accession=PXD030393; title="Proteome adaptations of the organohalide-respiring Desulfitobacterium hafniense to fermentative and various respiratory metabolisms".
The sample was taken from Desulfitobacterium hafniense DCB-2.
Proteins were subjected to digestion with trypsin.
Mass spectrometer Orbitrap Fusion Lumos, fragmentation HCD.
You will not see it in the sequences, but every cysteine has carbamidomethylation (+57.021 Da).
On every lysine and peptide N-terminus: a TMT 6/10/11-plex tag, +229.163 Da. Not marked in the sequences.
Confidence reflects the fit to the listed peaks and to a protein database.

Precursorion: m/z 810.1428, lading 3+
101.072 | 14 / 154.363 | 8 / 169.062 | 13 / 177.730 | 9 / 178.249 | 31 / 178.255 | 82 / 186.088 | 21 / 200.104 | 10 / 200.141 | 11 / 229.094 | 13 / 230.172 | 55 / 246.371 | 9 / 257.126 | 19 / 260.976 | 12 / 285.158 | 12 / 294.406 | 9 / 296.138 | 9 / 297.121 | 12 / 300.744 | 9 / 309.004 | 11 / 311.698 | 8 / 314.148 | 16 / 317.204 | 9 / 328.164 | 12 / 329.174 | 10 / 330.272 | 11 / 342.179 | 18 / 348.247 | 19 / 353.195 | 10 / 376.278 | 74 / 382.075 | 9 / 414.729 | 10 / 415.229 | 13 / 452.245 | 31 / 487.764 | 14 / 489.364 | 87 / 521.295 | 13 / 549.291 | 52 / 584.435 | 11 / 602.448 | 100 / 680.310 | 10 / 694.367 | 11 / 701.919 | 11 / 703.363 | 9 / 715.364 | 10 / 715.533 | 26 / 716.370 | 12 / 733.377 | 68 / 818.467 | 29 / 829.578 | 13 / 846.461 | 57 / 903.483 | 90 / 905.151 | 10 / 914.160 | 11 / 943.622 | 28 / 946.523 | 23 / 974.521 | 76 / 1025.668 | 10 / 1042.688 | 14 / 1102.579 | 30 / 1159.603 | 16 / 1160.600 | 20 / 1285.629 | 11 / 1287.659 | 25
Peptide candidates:
1) TW[+31.9898]PSLGAQGQVVNNIILK - 90%
Modifications: dioxidation on W2
Molecular formula: C104[13C]8H184N26[15N]2O31
Calculated monoisotopic mass: 2427.3891 Da
Precursor mass error: +7.2 ppm
Bonds covered: 15 of 17
Organism: Desulfitobacterium hafniense
Observed mass: 2427.407 Da
Residues the ladder does not order: T1-W2, P3-S4
Labelled peaks: Imm-Q (101.07), int QG (186.09), int AQ (200.10), int NN (229.09), cleaved tag (230.17), int GAQ (257.13), int GQV (285.16), int QGQ (314.15), int VNN (328.16), int NNI (342.18), y1 (376.28), y2 (489.36), a2 (521.30), b2 (549.29), y3-H2O (584.44), y3 (602.45), b4-H2O (715.36), y4 (715.53), b4 (733.38), a5 (818.47), y5 (829.58), b5 (846.46), b6 (903.48), y6 (943.62), a7 (946.52), b7 (974.52), y7-NH3 (1025.67), y7 (1042.69), b8 (1102.58), b9 (1159.60), b9 M+1 (1160.60), b10 (1287.66)